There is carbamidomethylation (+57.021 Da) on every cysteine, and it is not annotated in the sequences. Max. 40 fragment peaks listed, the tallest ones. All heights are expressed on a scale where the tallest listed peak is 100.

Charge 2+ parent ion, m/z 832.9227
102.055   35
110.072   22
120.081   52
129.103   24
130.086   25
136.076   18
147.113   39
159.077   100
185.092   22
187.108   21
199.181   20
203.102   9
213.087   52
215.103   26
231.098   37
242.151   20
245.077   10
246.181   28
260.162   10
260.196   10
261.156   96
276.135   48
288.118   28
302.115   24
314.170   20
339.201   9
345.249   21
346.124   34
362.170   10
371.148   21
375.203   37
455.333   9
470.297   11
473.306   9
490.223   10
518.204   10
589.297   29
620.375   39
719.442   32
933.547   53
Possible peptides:
#1 SAETEDVVDVFQVVK [almost certain, 99%]
Formula: C73H117N17O27
Backbone bonds with an ion: 10 of 14
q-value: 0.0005
Order taken from the database: S1-A2, T4-E5, D6-V7, V8-D9
Interpreted peaks:
102.055	imm(E)
120.081	imm(F)
129.103	y1-H2O
130.086	y1-NH3
147.113	y1
159.077	b2
246.181	y2
288.118	b3
314.170	int(DVV)
345.249	y3
346.124	int(TED)
362.170	int(DVF)
375.203	int(VFQ)
473.306	y4
518.204	b5
620.375	y5
719.442	y6
933.547	y8

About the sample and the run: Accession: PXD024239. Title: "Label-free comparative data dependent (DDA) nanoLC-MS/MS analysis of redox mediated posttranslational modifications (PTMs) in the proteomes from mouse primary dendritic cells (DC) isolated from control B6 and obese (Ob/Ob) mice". The analysed material came from Mus musculus. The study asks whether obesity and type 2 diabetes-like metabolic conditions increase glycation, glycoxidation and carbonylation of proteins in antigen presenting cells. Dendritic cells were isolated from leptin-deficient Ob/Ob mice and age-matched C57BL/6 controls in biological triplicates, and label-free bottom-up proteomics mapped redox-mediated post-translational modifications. Digestion: trypsin. The instrument used was Q Exactive HF.